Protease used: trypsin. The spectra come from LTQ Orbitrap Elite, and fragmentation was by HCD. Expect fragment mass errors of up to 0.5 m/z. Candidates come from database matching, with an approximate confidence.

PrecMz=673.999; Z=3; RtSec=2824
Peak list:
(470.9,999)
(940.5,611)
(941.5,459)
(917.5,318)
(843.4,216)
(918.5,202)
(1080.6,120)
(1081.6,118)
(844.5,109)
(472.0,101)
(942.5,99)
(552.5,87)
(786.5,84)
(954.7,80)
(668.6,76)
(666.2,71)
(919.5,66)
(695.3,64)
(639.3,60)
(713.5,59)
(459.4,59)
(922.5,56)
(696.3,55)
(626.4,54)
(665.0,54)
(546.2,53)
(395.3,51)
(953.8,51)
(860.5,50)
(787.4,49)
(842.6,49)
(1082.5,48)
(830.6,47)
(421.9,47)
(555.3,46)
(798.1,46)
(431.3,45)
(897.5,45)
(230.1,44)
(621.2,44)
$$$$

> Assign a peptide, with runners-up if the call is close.
KNIQAASFGYPGFEDTFK, probability 99%

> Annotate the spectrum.
  395.3 y3
  639.3 y5
  786.5 y6
  843.4 y7
  940.5 y8
  470.9 y8^2+
  552.5 y9^2+
  555.3 b5
  626.4 b6
  713.5 b7
  860.5 b8
  917.5 b9
  459.4 b9^2+
  1080.6 b10
  922.5 y8-H2O
  695.3 b7-H2O
  787.4 y6 iso1
  844.5 y7 iso1
  918.5 b9 iso1
  941.5 y8 iso1

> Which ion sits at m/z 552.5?
The ion observed at m/z 552.5 is y9^2+. It represents the last 9 residues (YPGFEDTFK), charge 2+.